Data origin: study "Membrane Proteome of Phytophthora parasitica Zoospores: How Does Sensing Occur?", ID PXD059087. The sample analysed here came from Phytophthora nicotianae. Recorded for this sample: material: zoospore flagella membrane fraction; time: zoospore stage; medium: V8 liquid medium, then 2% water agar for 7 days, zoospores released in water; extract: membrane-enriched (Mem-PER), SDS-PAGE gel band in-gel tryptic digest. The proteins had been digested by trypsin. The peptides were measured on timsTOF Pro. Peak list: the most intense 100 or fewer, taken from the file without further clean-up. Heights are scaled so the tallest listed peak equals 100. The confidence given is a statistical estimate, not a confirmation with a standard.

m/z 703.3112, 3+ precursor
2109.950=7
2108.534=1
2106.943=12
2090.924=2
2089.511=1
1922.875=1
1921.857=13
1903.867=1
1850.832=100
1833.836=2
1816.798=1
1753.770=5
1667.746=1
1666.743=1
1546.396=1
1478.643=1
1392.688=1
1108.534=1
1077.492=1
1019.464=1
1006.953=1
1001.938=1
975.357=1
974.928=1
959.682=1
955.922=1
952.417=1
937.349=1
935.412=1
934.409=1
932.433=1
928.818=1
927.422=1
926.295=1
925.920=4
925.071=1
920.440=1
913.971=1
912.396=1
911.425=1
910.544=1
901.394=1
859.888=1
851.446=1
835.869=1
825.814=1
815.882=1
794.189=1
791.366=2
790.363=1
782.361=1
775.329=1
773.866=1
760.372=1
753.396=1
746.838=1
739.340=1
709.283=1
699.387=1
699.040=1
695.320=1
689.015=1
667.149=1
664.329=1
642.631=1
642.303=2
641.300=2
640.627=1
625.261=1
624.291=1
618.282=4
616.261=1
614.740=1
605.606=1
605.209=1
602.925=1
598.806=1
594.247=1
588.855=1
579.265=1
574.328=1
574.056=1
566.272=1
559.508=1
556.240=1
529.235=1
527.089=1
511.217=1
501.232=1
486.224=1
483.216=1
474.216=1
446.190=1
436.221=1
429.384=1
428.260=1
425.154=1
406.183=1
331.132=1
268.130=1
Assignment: DAAPSSSSPTTSSMHVEMASK
Probability correct: 0.60
Peak identities:
436.22	y4
664.33	y6
932.43	y8
1019.46	y9
746.84	y14++
790.36	y15++
1666.74	y16
1753.77	y17
1850.83	y18
925.92	y18++
1921.86	y19
616.26	b7
901.39	b10
501.23	y9-H2O++
1903.87	y19-H2O
952.42	y19-H2O++
511.22	b6-H2O
446.19	int(PSSSS)
474.22	int(PTTSS)
1667.75	y16 isotope
1922.88	y19 isotope